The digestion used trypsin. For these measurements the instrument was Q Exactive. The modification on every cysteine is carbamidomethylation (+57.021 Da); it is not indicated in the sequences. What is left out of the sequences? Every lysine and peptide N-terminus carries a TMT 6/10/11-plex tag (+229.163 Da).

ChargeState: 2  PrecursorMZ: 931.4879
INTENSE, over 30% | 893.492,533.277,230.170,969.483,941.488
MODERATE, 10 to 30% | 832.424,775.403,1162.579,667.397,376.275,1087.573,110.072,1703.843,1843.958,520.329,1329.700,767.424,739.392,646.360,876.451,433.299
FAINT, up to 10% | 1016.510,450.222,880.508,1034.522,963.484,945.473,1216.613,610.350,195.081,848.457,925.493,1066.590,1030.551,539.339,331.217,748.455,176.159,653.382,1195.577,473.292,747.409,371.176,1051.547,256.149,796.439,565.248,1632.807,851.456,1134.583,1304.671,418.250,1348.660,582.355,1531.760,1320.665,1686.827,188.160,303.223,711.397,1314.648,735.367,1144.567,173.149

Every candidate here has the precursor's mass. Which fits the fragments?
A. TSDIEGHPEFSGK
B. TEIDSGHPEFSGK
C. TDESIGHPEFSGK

Candidate A. Matched b and y ions: 19 for A, 14 for B and 14 for C.

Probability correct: 0.99
Fragment annotation:
ion	m/z
imm. H	110.072
tag ion	230.170
a1	303.223
b1	331.217
y1	376.275
b2	418.250
y2	433.299
y3	520.329
b3	533.277
b4	646.360
y4	667.397
a5	747.409
b5	775.403
y5	796.439
b6	832.424
y6	893.492
a7	941.488
b7	969.483
y7	1030.551
y8	1087.573
b9	1195.577
y9	1216.613
y10	1329.700
y12	1531.760